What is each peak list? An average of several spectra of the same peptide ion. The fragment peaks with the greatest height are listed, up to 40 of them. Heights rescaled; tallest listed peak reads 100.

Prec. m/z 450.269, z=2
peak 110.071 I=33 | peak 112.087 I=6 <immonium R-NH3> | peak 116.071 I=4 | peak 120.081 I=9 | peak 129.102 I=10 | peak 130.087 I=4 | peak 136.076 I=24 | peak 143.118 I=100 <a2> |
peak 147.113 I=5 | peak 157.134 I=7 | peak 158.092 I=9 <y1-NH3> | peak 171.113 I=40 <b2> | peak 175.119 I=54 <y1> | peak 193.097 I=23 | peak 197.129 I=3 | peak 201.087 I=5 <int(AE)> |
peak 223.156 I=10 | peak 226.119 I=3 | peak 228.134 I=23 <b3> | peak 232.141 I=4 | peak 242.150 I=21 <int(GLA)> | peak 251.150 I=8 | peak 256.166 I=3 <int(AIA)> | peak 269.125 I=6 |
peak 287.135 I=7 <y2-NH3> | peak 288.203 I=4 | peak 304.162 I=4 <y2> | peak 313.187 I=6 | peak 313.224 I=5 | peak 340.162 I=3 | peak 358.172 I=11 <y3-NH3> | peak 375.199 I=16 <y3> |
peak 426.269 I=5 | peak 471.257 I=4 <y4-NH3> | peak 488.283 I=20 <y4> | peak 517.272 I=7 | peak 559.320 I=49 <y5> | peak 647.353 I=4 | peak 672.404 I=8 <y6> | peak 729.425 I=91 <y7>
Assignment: AVGLAIAER
Posterior probability: 0.99
Chemical formula: C39H70N12O12; Theoretical neutral mass: 898.5236 Da; Intensity explained: 72%; Cleavages seen: 7 of 8; From protein: Transketolase 2 (tktB, P33570); Residues: 122-130; Order not shown by the fragments: A1-V2

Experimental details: Organism(s): Escherichia coli. For these spectra the fragmentation method was HCD.